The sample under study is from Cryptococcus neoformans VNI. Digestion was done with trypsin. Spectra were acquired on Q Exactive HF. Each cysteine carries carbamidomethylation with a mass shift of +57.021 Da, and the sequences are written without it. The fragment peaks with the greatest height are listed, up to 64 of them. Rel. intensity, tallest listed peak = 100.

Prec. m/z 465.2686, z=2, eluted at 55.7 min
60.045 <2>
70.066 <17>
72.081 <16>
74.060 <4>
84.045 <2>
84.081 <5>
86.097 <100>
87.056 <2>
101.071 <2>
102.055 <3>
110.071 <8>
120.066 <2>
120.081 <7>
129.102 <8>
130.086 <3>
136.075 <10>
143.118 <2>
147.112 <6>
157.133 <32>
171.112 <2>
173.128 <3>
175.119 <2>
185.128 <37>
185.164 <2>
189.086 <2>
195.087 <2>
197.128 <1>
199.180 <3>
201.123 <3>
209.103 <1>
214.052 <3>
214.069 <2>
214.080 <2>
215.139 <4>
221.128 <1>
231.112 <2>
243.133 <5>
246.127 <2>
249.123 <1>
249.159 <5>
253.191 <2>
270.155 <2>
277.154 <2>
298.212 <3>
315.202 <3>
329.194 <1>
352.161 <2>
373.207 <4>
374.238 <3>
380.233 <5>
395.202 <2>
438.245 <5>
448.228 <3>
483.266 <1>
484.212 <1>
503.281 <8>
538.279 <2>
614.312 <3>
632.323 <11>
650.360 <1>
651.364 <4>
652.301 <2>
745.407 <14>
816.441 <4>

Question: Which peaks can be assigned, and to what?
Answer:
  147.112 y1 +K
  374.238 y4 +GGL
  503.281 y5 +E
  632.323 y6 +E
  745.407 y7 +L
  373.207 y7++
  816.441 y8 +A
  185.128 b2 +LA
  298.212 b3 +L
  129.102 y1-H2O
  130.086 y1-NH3
  614.312 y6-H2O
  157.133 a2
  143.118 GL-CO internal
  171.112 GL internal
  215.139 LE-CO internal
  243.133 LE internal
  84.045 imm. E-H2O
  84.081 imm. K-NH3
  86.097 imm. L/I
  102.055 imm. E

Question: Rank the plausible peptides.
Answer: LALEEGGLK
Estimated confidence: high

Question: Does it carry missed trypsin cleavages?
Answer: None.

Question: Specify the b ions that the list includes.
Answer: b2 and b3.

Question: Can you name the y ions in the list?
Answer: y1, y4, y5, y6, y7 and y8.